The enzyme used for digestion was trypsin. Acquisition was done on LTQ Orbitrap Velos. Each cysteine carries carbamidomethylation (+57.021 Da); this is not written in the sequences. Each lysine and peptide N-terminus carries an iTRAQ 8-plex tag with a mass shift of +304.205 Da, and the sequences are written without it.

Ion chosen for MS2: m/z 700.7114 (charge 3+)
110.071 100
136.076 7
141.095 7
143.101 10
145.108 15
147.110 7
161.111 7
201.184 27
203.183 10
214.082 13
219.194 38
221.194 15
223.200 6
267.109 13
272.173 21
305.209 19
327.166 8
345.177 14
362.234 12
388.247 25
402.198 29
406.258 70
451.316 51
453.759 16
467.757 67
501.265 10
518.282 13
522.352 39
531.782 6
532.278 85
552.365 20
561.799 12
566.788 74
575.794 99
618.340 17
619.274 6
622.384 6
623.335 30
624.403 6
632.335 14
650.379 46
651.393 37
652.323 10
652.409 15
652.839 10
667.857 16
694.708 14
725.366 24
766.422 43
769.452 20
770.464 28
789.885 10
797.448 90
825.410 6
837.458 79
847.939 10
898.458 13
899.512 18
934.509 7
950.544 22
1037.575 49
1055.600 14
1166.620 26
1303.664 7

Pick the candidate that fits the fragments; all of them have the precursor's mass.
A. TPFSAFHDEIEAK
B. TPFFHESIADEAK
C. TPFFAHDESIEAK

Choice B (TPFFHESIADEAK). Matched b and y ions by option: 9 for A, 22 for B and 11 for C.

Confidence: very strong
Assigned peaks:
110.071: immonium H
267.109: internal HE
305.209: cleaved tag
406.258: b1
451.316: y1
467.757: b5 2+
522.352: y2
532.278: b6 2+
566.788: b7-H2O 2+
575.794: b7 2+
622.384: a3
623.335: b8-H2O 2+
632.335: b8 2+
650.379: b3
651.393: y3
667.857: b9 2+
694.708: prec-H2O 3+
725.366: b10 2+
766.422: y4
769.452: a4
789.885: b11 2+
797.448: b4
825.410: b12 2+
837.458: y5
847.939: y12 2+
934.509: b5
950.544: y6
1037.575: y7
1166.620: y8
1303.664: y9